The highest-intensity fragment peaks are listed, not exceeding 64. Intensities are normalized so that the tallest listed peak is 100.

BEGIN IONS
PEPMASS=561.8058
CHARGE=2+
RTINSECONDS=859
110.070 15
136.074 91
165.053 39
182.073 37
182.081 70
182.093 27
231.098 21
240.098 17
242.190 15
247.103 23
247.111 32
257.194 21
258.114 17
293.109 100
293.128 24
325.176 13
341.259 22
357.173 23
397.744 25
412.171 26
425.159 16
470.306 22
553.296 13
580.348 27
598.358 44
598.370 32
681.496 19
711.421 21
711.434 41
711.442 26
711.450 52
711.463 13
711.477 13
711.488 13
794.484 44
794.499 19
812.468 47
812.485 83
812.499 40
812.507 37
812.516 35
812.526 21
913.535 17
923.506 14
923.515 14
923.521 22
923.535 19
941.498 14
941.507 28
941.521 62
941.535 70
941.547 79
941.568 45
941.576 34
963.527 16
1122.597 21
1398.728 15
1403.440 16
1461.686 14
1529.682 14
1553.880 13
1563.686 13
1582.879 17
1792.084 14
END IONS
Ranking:
  KLVEQLTEY | 99%
PTMs: none
Monoisotopic mass: 1121.5968 Da
Precursor mass error: +0.2 ppm
Intensity explained: 40%
Cleavages seen: 7 of 8
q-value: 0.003
Organism: Homo sapiens
Precursor neutral mass: 1121.597 Da
Order not shown by the fragments: K1-L2
Ion assignments: 182.081 = y1; 412.171 = y3; 242.190 = b2; 341.259 = b3; 470.306 = b4; 598.358 = b5; 711.442 = b6; 812.485 = b7; 941.535 = b8; 293.109 = y2-H2O; 580.348 = b5-H2O; 794.484 = b7-H2O; 397.744 = b7-H2O²⁺; 923.521 = b8-H2O; 913.535 = a8; 553.296 = precursor-NH3²⁺; 1122.597 = precursor; 357.173 = int. VEQ; 136.074 = imm. Y

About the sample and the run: Biological source: Homo sapiens. Undigested sample; no protease applied. Acquired on TripleTOF 5600.